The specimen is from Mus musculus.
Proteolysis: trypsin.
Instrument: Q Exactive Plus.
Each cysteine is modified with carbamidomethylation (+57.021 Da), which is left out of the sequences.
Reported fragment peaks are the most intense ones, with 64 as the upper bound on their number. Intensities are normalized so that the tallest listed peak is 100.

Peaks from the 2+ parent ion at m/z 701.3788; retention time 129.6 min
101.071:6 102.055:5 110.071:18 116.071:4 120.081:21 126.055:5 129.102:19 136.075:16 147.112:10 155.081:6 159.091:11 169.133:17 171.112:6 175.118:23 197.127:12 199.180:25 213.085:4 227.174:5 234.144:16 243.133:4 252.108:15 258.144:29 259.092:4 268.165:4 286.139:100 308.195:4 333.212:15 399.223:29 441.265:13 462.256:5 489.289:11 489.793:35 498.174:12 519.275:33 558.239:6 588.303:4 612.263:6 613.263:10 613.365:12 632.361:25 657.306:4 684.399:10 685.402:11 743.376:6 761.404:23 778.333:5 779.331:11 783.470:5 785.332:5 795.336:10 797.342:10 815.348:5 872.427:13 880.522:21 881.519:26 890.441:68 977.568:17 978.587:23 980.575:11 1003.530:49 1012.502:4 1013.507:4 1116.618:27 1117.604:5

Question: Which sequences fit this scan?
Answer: DGILIEELGEVSK
P(correct): 99%
Other contenders: -

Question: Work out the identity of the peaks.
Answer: 147.11 (y1); 234.14 (y2); 333.21 (y3); 462.26 (y4); 519.28 (y5); 632.36 (y6); 761.40 (y7); 890.44 (y8); 1003.53 (y9); 1116.62 (y10); 286.14 (b3); 399.22 (b4); 129.10 (y1-H2O); 872.43 (y8-H2O); 258.14 (a3); 171.11 (internal GI); 199.18 (internal IL-CO); 227.17 (internal IL); 243.13 (internal IE); 259.09 (internal EE); 102.06 (immonium E)

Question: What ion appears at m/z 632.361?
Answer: The m/z 632.361 peak is y6, meaning the last 6 residues (LGEVSK), charge 1+.

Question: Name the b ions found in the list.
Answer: b3 and b4.